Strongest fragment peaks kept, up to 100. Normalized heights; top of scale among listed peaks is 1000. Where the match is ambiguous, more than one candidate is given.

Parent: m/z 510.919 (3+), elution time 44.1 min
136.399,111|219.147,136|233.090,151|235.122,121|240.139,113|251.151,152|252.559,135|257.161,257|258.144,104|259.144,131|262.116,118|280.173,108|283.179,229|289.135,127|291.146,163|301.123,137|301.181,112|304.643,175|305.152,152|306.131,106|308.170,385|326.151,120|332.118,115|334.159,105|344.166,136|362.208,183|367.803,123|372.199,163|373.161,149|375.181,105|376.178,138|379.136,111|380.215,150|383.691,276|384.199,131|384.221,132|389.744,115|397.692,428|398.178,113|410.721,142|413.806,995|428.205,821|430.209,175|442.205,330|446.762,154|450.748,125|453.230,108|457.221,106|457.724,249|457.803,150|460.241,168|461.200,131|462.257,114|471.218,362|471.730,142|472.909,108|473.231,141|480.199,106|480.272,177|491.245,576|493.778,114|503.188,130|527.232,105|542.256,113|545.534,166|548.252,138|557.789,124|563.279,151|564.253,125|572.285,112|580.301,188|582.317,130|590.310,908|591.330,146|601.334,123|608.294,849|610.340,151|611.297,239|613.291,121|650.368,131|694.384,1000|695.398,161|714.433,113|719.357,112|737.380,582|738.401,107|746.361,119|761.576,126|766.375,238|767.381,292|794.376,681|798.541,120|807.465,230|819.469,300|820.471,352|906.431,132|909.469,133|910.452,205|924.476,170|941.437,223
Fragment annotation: 362.208 [y3 +SQK], 491.245 [y4 +E], 590.310 [y5 +V], 737.380 [y6 +F], 308.170 [b2 +(+57.02)-HL], 608.294 [b4 +HY], 794.376 [b5 +W], 397.692 [b5^2], 941.437 [b6 +F], 471.218 [b6^2], 257.161 [y2-H2O], 258.144 [y2-NH3], 473.231 [y4-H2O], 906.431 [y7-NH3], 453.230 [y7-H2O^2], 280.173 [a2], 580.301 [a4], 766.375 [a5]
Candidates, best first:
1. (+57.02)-HLHYWFVESQK | 60%
2. H(+57.02)LHYWFVESQK | 10%

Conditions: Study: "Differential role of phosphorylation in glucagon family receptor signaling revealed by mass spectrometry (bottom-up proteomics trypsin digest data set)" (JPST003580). The sample under study is from Homo sapiens. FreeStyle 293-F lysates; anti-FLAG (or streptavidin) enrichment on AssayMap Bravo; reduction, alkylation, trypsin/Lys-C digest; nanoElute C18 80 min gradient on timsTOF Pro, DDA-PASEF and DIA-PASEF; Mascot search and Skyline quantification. The sample: strain: FreeStyle 293-F; material: cells; treatment: vehicle (DMSO); time: 10 min. Digestion of the proteins employed trypsin.